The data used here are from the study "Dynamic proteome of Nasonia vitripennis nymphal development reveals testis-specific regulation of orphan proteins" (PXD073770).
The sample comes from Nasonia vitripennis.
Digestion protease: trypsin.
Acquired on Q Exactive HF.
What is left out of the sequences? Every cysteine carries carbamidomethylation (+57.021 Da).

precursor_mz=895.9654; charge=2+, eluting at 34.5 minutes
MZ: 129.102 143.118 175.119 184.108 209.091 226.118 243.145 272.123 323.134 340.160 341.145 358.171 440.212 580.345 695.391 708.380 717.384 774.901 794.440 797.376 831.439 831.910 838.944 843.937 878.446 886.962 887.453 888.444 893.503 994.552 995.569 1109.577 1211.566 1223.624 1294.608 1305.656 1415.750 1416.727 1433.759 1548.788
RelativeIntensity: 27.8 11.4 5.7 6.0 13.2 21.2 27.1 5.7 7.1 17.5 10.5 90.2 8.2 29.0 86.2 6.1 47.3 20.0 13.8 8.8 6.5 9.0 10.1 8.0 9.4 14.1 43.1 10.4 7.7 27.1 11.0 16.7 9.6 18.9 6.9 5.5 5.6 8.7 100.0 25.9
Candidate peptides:
- NKDPLNDTVVDQYK(+14.02)K (0.80)
Precursor neutral mass: 1789.916 Da
Peak identities: 129.102 -> y1-H2O; 226.118 -> b2-NH3; 243.145 -> b2; 340.160 -> b3-H2O; 341.145 -> b3-NH3; 358.171 -> b3; 440.212 -> int(DPLN); 580.345 -> y4; 708.380 -> y12-H2O^2; 717.384 -> y12^2; 774.901 -> y13^2; 794.440 -> y6; 797.376 -> b7; 838.944 -> y14^2; 886.962 -> p-H2O^2; 887.453 -> p-NH3^2; 893.503 -> y7; 994.552 -> y8; 1109.577 -> y9; 1223.624 -> y10; 1415.750 -> y12-H2O; 1416.727 -> y12-NH3; 1433.759 -> y12; 1548.788 -> y13